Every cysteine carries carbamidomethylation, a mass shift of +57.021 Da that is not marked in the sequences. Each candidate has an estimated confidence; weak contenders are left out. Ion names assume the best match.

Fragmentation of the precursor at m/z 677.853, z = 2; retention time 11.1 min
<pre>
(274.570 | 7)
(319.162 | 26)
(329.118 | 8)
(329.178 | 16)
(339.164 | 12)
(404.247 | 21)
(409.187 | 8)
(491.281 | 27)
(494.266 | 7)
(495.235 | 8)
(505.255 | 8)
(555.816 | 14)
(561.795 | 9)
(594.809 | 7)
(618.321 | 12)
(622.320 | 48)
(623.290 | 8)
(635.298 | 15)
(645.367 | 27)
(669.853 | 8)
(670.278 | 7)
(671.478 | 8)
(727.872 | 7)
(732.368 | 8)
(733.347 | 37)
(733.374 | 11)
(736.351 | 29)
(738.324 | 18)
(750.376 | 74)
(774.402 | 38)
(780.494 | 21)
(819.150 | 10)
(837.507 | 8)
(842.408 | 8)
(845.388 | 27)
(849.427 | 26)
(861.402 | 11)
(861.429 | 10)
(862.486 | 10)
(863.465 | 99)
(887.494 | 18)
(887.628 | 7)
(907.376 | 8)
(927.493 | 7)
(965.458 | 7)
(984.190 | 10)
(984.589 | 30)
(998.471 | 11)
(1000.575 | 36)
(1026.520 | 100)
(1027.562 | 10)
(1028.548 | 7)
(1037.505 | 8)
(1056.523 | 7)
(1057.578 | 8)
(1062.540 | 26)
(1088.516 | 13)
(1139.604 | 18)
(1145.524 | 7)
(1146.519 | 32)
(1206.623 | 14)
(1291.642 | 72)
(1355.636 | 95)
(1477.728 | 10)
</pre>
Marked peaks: none
Call: no reliable match
Measured neutral mass: 1353.691 Da

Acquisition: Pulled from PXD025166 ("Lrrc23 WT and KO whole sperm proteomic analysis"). The sample material stems from Mus musculus. The study asks how loss of LRRC23, a protein needed to stabilise the sperm axoneme, changes the sperm proteome. Whole sperm from Lrrc23 wild-type and knockout mice were compared by label-free proteomics, one run per genotype. Sperm lysed in 6 M urea, methanol-chloroform precipitation, Rapigest, DTT reduction, iodoacetamide alkylation, in-solution trypsin digestion, C18 tip cleanup; nanoLC C18 18-min gradient on timsTOF Pro, positive mode. Sample conditions: material: sperm; genotype: Lrrc23 knockout; extract: urea lysate, trypsin digest. Digested with trypsin. For these measurements the instrument was timsTOF Pro.